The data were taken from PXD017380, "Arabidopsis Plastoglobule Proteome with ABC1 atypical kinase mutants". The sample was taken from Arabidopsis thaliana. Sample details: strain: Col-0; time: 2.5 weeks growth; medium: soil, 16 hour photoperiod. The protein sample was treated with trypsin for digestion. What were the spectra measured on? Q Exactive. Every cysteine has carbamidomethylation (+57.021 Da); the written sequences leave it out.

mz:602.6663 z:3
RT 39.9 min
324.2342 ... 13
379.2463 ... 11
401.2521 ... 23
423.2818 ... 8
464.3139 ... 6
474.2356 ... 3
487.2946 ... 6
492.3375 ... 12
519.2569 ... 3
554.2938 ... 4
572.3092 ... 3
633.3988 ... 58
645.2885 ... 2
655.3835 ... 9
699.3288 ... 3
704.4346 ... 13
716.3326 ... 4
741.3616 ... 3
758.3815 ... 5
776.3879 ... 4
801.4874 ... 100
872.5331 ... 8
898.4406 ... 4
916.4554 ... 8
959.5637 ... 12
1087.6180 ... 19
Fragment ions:
| m/z | ion |
|---|---|
| 633.3988 | y5 |
| 704.4346 | y6 +A |
| 801.4874 | y7 +P |
| 401.2521 | y7 2+ |
| 872.5331 | y8 +A |
| 959.5637 | y9 +S |
| 1087.6180 | y11 +GA |
| 572.3092 | b6 |
| 776.3879 | b8 +FG |
| 554.2938 | b6-H2O |
| 758.3815 | b8-H2O |
| 916.4554 | b10-H2O |
| 487.2946 | internal PLLY |
| 655.3835 | internal PAPLLY |
Peptide call: SIGINSFGASAPAPLLYK
Certainty: 90%
Could also be: none close
Modified residues: none
Theoretical neutral mass: 1804.9723 Da
Explained intensity: 79%
Backbone bonds with an ion: 8 of 17
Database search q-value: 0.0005
Residues whose order the peaks leave open: S1-S6, P14-K18